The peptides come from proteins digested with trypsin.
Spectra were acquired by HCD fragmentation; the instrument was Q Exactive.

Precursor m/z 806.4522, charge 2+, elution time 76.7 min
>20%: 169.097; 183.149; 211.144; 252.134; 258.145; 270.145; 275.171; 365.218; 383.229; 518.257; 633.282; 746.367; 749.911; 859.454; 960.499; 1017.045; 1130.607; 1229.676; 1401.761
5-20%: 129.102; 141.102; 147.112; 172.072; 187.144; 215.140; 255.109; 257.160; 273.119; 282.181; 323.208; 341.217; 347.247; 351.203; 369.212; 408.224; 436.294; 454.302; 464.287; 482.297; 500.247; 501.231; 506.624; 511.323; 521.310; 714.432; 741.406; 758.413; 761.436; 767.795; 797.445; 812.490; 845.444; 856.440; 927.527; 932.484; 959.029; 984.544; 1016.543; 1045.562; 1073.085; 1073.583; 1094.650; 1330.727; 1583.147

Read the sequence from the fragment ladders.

The precursor m/z of 806.4522 at charge 2+ translates to a neutral mass of 1610.890 Da.

For the y series, read from the C-terminus and start from water plus a proton (19.018):
y1 147.112: +128.094 = K
y2 275.171: +128.059 = Q
y4 518.257: +243.086 = a mass that would fit D + Q, or E + N, or G + W
y5 633.282: +115.025 = D
y6 746.367: +113.085 = L/I
y7 859.454: +113.087 = L/I
y8 960.499: +101.045 = T
y9 1073.583: +113.084 = L/I
y10 1130.607: +57.024 = G
y11 1229.676: +99.069 = V
y12 1330.727: +101.051 = T
y13 1401.761: +71.034 = A
Gap from the last y ion to MH+: 210.14 = a mass that would fit L/I + P

b ions, from the N-terminus, starting at a proton (1.007):
b2 211.144: +210.137 = a mass that would fit L/I + P
b3 282.181: +71.037 = A
b4 383.229: +101.048 = T
b5 482.297: +99.068 = V
b ion 1094.650: +612.353 = an unassigned stretch

Sequence with mass gaps: [210.137 Da]ATVGLTLLD[243.086 Da]QK. Mass does not tell L from I, so L stands for either.

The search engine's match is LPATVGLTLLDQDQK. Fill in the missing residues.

210.137 Da is LP, whose residues add up to 210.137.
243.086 Da is QD, whose residues add up to 243.086.
The whole peptide comes to 1610.888 Da, against 1610.890 measured.

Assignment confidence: near certain
Labelled peaks:
* 1130.607 = y10+
* 960.499 = y8+
* 252.134 = PAT-H2O internal
* 365.218 = b4-H2O+
* 633.282 = y5+
* 1229.676 = y11+
* 211.144 = b2+
* 746.367 = y6+
* 258.145 = y2-NH3+
* 270.145 = PAT internal
* 169.097 = PA internal
* 1401.761 = y13+
* 275.171 = y2+
* 518.257 = y4+
* 183.149 = a2+
* 859.454 = y7+
* 383.229 = b4+
* 749.911 = y14++
* 1330.727 = y12+
* 282.181 = b3+
* 454.302 = a5+
* 501.231 = y4-NH3+
* 1073.583 = y9+
* 482.297 = b5+
* 464.287 = b5-H2O+
* 187.144 = LT-CO internal
* 129.102 = y1-H2O+
* 500.247 = y4-H2O+
* 257.160 = y2-H2O+
* 797.445 = parent-H2O++
* 141.102 = PA-CO internal
* 147.112 = y1+
* 369.212 = PATV internal
* 1094.650 = b11+
* 215.140 = LT internal
* 521.310 = b6-H2O+